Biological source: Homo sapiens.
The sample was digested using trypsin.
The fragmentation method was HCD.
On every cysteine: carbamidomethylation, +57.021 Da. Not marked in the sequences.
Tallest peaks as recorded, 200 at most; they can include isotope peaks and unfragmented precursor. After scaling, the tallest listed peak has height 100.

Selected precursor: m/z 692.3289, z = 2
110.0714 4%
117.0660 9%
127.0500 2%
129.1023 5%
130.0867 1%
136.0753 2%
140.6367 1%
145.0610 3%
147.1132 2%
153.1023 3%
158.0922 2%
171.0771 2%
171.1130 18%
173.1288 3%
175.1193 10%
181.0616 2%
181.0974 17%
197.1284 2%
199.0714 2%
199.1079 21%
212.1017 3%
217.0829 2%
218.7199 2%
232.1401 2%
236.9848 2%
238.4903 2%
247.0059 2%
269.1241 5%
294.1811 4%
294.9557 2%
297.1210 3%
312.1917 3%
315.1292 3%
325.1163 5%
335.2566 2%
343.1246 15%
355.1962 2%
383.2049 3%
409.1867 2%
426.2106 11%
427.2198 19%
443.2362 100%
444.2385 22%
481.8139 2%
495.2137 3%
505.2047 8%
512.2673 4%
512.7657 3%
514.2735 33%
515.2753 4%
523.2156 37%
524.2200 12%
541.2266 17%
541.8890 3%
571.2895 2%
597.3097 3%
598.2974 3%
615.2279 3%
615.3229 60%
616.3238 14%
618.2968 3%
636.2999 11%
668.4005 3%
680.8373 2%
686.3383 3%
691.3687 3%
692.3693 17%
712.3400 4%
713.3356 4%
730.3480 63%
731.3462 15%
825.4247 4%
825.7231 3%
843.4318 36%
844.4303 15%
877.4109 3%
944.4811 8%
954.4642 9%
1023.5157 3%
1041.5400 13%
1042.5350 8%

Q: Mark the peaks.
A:
175.1193,y1 +R
232.1401,y2 +G
443.2362,y4 +PN
514.2735,y5 +A
615.3229,y6 +T
730.3480,y7 +D
843.4318,y8 +L
944.4811,y9 +T
1041.5400,y10 +P
199.0714,b2 +(-17.03)-QS
343.1246,b4 +GS
541.2266,b6 +PT
158.0922,y1-NH3
426.2106,y4-NH3
597.3097,y6-H2O
598.2974,y6-NH3
712.3400,y7-H2O
825.4247,y8-H2O
1023.5157,y10-H2O
512.2673,y10-H2O^2
181.0616,b2-H2O
325.1163,b4-H2O
523.2156,b6-H2O
636.2999,b7-H2O
171.0771,a2
315.1292,a4
117.0660,int(SG-CO)
127.0500,int(SG-H2O)
145.0610,int(SG)
171.1130,int(PT-CO)
181.0974,int(PT-H2O)
199.1079,int(PT)
212.1017,int(PN)
217.0829,int(DT)
269.1241,int(PNG)
294.1811,int(PTL-H2O)
312.1917,int(PTL)
427.2198,int(PTLD)
444.2385,y4 13C
512.7657,y10-H2O^2 13C
515.2753,y5 13C
524.2200,b6-H2O 13C
616.3238,y6 13C
731.3462,y7 13C
844.4303,y8 13C
1042.5350,y10 13C

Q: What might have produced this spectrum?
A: (-17.03)-QSGSPTLDTAPNGR [0.99]

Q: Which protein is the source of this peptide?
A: Sodium-dependent neutral amino acid transporter B(0)AT2 (SLC6A15, Q9H2J7), residues 698 to 711.

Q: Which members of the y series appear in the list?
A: y1, y2, y4, y5, y6, y7, y8, y9 and y10.

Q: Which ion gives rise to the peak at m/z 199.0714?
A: That peak, m/z 199.0714, is b2: the first 2 residues (QS), charge 1+.

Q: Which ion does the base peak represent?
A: Identity of m/z 443.2362: y4 - the last 4 residues (PNGR), charge 1+.